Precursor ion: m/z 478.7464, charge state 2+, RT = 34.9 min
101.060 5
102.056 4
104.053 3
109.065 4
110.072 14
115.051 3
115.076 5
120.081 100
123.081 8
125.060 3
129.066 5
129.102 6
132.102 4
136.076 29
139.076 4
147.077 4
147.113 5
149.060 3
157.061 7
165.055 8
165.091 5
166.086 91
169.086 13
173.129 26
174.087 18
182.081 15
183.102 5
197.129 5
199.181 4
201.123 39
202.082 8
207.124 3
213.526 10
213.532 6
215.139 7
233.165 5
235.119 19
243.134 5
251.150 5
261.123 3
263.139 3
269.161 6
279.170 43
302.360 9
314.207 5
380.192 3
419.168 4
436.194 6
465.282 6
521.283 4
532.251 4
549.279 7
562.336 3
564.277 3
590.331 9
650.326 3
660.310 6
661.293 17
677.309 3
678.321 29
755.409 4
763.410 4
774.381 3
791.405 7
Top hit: NSPHLEIF
Posterior probability: 98%
Close rivals: none close
Modifications: none | Precursor mass error: +2.0 ppm | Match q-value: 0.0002 | From protein: Chaperone protein HtpG (htpG, Q5ZVS1) | Location: 443-450 | Protein's organism: Legionella pneumophila | Observed mass: 955.478 Da | Residues the ladder does not order: N1-S2, P3-H4
Fragment matches: 102.056 -> Imm-E; 110.072 -> Imm-H; 120.081 -> Imm-F; 166.086 -> y1; 174.087 -> a2; 202.082 -> b2; 207.124 -> internal-PH-28; 215.139 -> internal-LE-28; 235.119 -> internal-PH; 243.134 -> internal-LE; 251.150 -> internal-HL; 279.170 -> y2; 380.192 -> internal-HLE; 419.168 -> b4-17; 436.194 -> b4; 521.283 -> a5; 532.251 -> b5-17; 549.279 -> b5; 590.331 -> internal-PHLEI; 650.326 -> a6; 660.310 -> b6-18; 661.293 -> b6-17; 678.321 -> b6; 755.409 -> y6; 763.410 -> a7; 774.381 -> b7-17; 791.405 -> b7

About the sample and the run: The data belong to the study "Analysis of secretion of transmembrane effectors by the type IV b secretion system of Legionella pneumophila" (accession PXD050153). The material is from Legionella pneumophila. The sample was digested using trypsin. Which instrument and fragmentation? Q Exactive and HCD.